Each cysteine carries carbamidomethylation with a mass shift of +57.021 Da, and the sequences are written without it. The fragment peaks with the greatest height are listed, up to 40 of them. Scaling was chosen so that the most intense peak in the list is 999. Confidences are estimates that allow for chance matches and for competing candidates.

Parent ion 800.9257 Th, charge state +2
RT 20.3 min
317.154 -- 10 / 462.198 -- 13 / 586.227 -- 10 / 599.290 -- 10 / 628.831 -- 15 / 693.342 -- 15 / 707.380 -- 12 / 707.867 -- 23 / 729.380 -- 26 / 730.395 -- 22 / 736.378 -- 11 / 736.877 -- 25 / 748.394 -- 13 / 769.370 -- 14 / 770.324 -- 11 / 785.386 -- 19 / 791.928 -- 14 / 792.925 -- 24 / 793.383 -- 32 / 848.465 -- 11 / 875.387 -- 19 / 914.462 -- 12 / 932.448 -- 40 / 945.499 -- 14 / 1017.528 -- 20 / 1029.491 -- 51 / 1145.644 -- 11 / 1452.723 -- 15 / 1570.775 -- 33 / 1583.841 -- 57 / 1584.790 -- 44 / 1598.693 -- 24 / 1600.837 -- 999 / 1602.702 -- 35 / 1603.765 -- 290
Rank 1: KPTTQISDFHVATR
ID confidence: 0.60
Alternatives: something else 0.40
Measured neutral mass: 1599.837 Da
Fragment ions:
317.154 -- 10 [unknown] / 462.198 -- 13 [unknown] / 586.227 -- 10 [unknown] / 599.290 -- 10 [unknown] / 628.831 -- 15 [y(11)-H2O²⁺] / 693.342 -- 15 [unknown] / 707.380 -- 12 [unknown] / 707.867 -- 23 [unknown] / 729.380 -- 26 [unknown] / 730.395 -- 22 [y(6)] / 736.378 -- 11 [unknown] / 736.877 -- 25 [y(13)²⁺] / 748.394 -- 13 [unknown] / 769.370 -- 14 [unknown] / 770.324 -- 11 [unknown] / 785.386 -- 19 [unknown] / 791.928 -- 14 [parent-H2O²⁺] / 792.925 -- 24 [unknown] / 793.383 -- 32 [unknown] / 848.465 -- 11 [unknown] / 875.387 -- 19 [unknown] / 914.462 -- 12 [y(8)-H2O] / 932.448 -- 40 [y(8)] / 945.499 -- 14 [unknown] / 1017.528 -- 20 [unknown] / 1029.491 -- 51 [unknown] / 1145.644 -- 11 [unknown] / 1452.723 -- 15 [unknown] / 1570.775 -- 33 [unknown] / 1583.841 -- 57 [unknown] / 1584.790 -- 44 [unknown] / 1598.693 -- 24 [unknown] / 1600.837 -- 999 [parent] / 1602.702 -- 35 [unknown] / 1603.765 -- 290 [unknown]

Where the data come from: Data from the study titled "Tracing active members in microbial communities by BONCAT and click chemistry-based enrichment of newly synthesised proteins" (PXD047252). Species listed for the study: Saccharomyces cerevisiae and Escherichia coli str. K-12 substr. W3110. Sample conditions: extract: newly synthesised protein eluate (amino acid-blocked streptavidin beads). Enzyme used for proteolysis: trypsin. Note that the instrument was Bruker Daltonics timsTOF series.